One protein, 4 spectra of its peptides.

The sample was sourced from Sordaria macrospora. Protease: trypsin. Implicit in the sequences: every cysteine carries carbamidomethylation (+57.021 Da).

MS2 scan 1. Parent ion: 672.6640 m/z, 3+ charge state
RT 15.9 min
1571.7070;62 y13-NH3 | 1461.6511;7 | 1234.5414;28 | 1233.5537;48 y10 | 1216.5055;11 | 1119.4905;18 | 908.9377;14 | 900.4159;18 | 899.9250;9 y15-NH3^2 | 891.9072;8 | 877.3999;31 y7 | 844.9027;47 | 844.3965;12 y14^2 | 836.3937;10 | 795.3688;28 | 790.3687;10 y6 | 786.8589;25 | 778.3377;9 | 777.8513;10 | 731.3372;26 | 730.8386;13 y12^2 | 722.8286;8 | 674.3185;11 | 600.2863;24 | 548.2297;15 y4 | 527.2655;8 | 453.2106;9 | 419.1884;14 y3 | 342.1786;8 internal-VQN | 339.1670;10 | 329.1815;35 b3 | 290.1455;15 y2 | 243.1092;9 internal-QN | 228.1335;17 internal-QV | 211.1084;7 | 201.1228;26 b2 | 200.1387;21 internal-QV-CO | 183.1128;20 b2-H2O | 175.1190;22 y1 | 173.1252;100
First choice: SLQVQNINNQSNKEEDR [99%]

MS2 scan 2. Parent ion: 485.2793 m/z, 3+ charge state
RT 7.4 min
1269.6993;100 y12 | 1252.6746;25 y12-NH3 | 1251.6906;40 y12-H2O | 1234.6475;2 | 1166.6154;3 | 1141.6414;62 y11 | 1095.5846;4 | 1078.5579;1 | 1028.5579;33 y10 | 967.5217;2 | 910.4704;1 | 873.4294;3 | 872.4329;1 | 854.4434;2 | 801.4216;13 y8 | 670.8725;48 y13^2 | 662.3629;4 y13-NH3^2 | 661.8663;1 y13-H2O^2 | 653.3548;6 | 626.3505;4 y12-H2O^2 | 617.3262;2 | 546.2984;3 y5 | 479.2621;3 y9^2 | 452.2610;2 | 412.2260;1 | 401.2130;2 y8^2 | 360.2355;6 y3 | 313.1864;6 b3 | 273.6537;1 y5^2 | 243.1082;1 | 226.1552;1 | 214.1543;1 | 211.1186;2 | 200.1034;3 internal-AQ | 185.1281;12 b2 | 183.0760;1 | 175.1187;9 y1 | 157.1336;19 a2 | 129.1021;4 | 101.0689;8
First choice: LAQLARPSAGEGKR [99%]

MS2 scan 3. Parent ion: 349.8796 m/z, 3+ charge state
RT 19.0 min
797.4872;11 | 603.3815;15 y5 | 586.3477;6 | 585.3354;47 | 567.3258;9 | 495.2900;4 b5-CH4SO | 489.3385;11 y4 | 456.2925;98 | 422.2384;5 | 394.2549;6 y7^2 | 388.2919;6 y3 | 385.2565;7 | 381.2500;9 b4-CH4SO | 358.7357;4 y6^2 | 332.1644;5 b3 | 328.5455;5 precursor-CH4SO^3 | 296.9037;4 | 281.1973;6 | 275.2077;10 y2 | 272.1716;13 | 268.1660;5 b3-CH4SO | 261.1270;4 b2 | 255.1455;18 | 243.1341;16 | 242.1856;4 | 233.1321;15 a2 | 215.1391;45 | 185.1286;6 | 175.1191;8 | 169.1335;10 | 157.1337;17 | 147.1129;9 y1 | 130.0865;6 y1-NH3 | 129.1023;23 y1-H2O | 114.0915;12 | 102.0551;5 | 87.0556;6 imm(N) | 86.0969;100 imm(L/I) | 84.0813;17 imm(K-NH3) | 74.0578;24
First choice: M(+15.99)IALNTLKK [99%]

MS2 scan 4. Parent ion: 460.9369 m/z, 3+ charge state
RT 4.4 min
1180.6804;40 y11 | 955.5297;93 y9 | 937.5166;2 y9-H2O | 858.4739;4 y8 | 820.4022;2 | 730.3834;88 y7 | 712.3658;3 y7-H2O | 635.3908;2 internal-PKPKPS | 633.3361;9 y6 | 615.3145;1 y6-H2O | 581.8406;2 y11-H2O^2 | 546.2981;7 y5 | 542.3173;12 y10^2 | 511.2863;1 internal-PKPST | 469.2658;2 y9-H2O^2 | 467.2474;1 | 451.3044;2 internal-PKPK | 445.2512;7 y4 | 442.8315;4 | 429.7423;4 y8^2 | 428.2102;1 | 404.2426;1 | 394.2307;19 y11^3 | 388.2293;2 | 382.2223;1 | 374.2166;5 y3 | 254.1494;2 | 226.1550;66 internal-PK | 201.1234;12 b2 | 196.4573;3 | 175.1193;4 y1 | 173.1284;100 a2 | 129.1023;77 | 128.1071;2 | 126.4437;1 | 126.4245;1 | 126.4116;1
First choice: SLPKPKPSTAAQR [99%]

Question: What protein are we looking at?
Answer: AN1-type domain-containing protein (SMACR_04714, A0A8S8ZL12).

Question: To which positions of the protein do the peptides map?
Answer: LAQLARPSAGEGKR (85-98), SLPKPKPSTAAQR (191-203), MIALNTLKK (204-212), SLQVQNINNQSNKEEDR (264-280).

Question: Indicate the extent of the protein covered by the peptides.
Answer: 53 of 323 residues covered (16%).